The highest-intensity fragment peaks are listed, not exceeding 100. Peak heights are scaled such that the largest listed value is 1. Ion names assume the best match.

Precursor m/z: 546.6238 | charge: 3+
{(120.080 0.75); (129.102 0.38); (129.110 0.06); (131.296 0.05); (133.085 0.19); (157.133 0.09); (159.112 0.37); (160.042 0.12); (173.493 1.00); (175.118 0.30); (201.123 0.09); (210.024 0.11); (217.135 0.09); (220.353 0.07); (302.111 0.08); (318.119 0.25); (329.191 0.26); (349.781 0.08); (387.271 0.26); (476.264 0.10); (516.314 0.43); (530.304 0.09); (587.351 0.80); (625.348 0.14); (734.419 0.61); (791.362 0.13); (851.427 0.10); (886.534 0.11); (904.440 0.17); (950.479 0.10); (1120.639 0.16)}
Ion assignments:
  587.351 y5
  120.080 F immonium
  734.419 y6
  516.314 y4
  175.118 y1
  387.271 y3
  904.440 b8
  791.362 b7
Potential peptides: {"SKTMVDELFAEIVR": "90%"}
Modified residues: none; Calculated mass: 1636.8494 Da; Mass error: +0.1 ppm; Explained intensity: 46%; Species: Mus musculus; Precursor neutral mass: 1636.850 Da

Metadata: Sample source (organism): Mus musculus. Cells lysed in 4% sodium deoxycholate, reduced with DTT, alkylated with iodoacetamide, trypsin digested overnight, SDC removed by TFA precipitation, desalted on Oasis HLB µElution plate; LC-MS/MS on Orbitrap Fusion Lumos. Protease used: trypsin. Instrument: Orbitrap Fusion Lumos; fragmentation: HCD.